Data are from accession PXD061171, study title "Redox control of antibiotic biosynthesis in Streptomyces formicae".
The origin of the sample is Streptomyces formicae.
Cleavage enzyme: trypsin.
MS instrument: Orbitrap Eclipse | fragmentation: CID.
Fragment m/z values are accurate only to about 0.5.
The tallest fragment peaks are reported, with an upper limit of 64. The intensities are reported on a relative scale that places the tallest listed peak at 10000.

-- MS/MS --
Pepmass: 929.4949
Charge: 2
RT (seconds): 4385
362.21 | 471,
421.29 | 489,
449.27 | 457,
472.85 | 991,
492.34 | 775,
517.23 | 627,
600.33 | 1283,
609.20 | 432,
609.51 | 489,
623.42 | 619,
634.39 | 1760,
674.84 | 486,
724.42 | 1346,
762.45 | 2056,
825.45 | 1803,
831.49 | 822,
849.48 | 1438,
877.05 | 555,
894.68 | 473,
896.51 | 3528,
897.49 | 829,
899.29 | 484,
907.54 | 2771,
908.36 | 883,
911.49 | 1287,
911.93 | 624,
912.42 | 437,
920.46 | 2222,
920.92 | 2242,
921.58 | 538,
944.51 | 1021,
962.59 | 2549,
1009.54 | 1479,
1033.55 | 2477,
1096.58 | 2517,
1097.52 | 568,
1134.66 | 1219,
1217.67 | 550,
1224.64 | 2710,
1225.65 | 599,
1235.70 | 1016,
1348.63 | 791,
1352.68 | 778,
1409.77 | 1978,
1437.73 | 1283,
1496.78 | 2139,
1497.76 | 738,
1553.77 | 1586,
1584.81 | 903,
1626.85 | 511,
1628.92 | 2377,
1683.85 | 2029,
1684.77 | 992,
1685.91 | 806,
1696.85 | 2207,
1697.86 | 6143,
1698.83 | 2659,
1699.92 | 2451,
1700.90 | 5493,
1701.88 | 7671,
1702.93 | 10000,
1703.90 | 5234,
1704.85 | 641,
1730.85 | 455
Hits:
- (+304.21)-GSGQQSIATTMAFVR [near certain]
Modified residues: a TMTpro tag on the N-terminus
Chemical formula: C73[13C]7H133N21[15N]2O25S
Calculated mass: 1856.9739 Da
Mass error: +0.7 ppm
Intensity explained: 42%
Observed mass: 1856.975 Da
Order not fixed by the main ion series: none
Labelled peaks: y8 (896.51), y11 (1224.64), b7 (962.59), y10 (1096.58), b8 (1033.55), p-18^2+ (920.46), y14 (1496.78), b5 (762.45), b14 (1683.85), y13 (1409.77), y7 (825.45), b4 (634.39), y9 (1009.54), b6 (849.48), y6 (724.42), b12 (1437.73), b9 (1134.66), b7-18 (944.51), b10 (1235.70), b14 isotope (1684.77), b13 (1584.81), y8 isotope (897.49), b6-18 (831.49), b11-18 (1348.63), y12 (1352.68), y4 (492.34), y14 isotope (1497.76), y5 (623.42), y11 isotope (1225.65), y10 isotope (1097.52), b10-18 (1217.67), b1 (362.21), b2 (449.27)